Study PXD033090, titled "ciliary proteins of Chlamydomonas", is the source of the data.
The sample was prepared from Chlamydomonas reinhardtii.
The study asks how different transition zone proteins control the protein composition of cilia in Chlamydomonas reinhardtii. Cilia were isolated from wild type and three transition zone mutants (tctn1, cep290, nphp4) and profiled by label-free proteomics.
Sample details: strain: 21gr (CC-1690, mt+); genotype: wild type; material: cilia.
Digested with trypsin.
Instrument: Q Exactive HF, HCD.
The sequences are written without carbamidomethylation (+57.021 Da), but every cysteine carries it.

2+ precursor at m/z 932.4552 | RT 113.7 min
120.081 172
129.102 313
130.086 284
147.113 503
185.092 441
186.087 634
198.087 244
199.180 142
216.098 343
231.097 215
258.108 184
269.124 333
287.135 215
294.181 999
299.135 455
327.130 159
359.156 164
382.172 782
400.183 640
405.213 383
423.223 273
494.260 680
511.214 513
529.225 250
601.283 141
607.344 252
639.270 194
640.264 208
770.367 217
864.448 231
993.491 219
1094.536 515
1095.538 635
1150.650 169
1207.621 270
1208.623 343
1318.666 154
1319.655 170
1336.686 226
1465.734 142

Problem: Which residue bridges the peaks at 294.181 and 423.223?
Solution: Spacing 129.042 -> glutamate (E), residue mass 129.043.

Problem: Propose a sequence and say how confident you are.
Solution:
1. [Acetyl]-AANTEQLTEEQIAEFK | secure, 99%

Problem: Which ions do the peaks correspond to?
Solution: immonium F 120.081, y1-H2O 129.102, y1-NH3 130.086, y1 147.113, b2 185.092, internal AN 186.087, internal NT-H2O 198.087, internal NT 216.098, internal TE 231.097, internal EQ 258.108, internal ANT-H2O 269.124, internal ANT 287.135, y2 294.181, b3 299.135, internal TEQ 359.156, b4-H2O 382.172, b4 400.183, y3-H2O 405.213, y3 423.223, y4 494.260, b5-H2O 511.214, b5 529.225, y5 607.344, b6-H2O 639.270, b7 770.367, y7 864.448, y8 993.491, y9 1094.536, y9 M+1 1095.538, y10 1207.621, y10 M+1 1208.623

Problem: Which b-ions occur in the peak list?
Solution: b2, b3, b4, b5 and b7.